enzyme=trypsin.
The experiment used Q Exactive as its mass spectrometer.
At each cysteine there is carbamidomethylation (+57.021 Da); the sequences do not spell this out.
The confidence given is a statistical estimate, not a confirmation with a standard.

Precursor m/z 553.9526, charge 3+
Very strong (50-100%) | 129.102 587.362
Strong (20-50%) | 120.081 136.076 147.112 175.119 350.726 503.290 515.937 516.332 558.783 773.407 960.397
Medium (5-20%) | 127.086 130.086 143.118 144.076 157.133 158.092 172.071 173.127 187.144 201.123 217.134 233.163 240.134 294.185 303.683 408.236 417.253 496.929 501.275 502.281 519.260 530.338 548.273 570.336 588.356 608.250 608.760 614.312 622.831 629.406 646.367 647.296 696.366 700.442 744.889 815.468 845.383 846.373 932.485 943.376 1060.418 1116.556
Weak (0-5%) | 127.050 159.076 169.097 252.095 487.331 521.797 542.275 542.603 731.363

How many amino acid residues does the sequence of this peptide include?
Residues: 15.

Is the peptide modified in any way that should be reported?
None.

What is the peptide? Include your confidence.
  NGPFKDADDLANRVK, probability 0.99

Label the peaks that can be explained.
147.112 [y1], 516.332 [y4], 587.362 [y5], 294.185 [y5^2], 700.442 [y6], 350.726 [y6^2], 815.468 [y7], 408.236 [y7^2], 501.275 [y9^2], 1116.556 [y10], 558.783 [y10^2], 622.831 [y11^2], 696.366 [y12^2], 744.889 [y13^2], 496.929 [y13^3], 773.407 [y14^2], 515.937 [y14^3], 172.071 [b2], 845.383 [b8], 960.397 [b9], 129.102 [y1-18], 130.086 [y1-17], 570.336 [y5-17], 614.312 [y11-17^2], 252.095 [b3-17], 943.376 [b9-17], 144.076 [a2], 548.273 [p-17^3], 120.081 [F immonium]